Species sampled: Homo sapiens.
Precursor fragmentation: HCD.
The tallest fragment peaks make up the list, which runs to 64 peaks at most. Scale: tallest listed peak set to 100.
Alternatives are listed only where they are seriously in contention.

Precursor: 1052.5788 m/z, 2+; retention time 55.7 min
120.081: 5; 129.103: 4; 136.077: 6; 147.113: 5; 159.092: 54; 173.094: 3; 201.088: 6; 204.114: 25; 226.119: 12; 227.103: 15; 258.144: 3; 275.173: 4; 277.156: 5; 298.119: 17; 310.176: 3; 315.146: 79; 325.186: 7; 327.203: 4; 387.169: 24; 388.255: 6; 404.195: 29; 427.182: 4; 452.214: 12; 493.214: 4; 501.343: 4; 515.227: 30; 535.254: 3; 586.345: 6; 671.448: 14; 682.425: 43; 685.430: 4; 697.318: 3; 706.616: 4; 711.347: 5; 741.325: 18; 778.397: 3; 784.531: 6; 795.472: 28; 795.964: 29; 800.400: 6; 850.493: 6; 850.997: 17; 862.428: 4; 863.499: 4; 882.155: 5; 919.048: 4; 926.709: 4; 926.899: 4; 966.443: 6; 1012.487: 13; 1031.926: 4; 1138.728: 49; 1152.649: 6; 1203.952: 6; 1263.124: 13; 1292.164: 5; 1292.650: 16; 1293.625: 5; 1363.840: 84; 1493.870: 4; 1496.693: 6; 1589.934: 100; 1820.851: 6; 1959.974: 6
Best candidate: AEWQPEPGAPASVLGLLLQK (99%)
Elemental formula: C97H154N24O28 | Calculated monoisotopic mass: 2103.1364 Da | Precursor mass error: +3.1 ppm | Share of listed intensity explained: 67% | Protein: Dual specificity protein phosphatase 7 (DUSP7, Q16829) | Position in protein: 141-160 | Precursor neutral mass: 2103.143 Da | Order not shown by the fragments: A1-E2, P5-E6, P7-A9, P10-V13, G15-L16
Ions assigned: {"129.103": "y1-18", "147.113": "y1", "159.092": "imm W", "173.094": "a2", "201.088": "b2", "226.119": "int. QP", "227.103": "int. PE", "258.144": "y2-17", "275.173": "y2", "315.146": "int. WQ", "387.169": "b3", "388.255": "y3", "452.214": "int. QPEP", "501.343": "y4", "515.227": "b4", "671.448": "y6", "682.425": "y14^2+", "741.325": "b6", "784.531": "y7", "795.472": "y16^2+", "850.493": "y17-18^2+", "966.443": "b9", "1138.728": "y11", "1363.840": "y14", "1589.934": "y16"}